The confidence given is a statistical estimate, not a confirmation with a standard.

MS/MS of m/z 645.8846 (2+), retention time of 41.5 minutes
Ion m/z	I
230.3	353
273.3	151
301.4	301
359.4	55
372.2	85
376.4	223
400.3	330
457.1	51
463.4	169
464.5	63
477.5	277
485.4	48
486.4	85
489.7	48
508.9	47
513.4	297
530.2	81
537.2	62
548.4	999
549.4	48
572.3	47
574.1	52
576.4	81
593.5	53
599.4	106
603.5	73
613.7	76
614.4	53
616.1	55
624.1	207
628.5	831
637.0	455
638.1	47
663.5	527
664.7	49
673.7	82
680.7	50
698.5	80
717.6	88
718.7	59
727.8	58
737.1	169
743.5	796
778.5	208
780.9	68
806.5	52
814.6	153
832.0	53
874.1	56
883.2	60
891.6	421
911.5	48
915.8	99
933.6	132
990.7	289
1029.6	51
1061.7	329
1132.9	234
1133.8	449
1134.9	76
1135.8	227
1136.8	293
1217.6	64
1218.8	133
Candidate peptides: {"[+229.1629]-AVIDDATK[+229.1629]": "very high"}
Modified residues: a TMT 6/10/11-plex tag on the N-terminus and a TMT 6/10/11-plex tag on K8 | Chemical formula: C51[13C]8H101N11[15N]2O18 | Calculated mass: 1289.7597 Da | Mass error: -3.9 ppm | Explained intensity: 57% | Bonds covered: 7 of 7 | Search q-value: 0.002 | Order not fixed by the main ion series: none
Fragment annotation:
y3	548.4
b4	628.5
b5	743.5
y4	663.5
prec-H2O++	637.0
y6	891.6
b2	400.3
b1	301.4
b3	513.4
y7	990.7
y2	477.5
y1	376.4
y5	778.5
b6	814.6
a1	273.3
a2	372.2
y1-NH3	359.4
y3 13C	549.4
a3	485.4

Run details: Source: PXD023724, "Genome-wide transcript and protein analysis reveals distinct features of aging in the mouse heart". The sample material stems from Mus musculus. The sample: strain: Diversity Outbred; material: heart; mixed in run: 10 mice of ages 6, 12 and 18 months, both sexes. The protease here was trypsin. Spectra from Orbitrap Fusion, fragmentation method CID. Fragment tolerance: 0.5 m/z.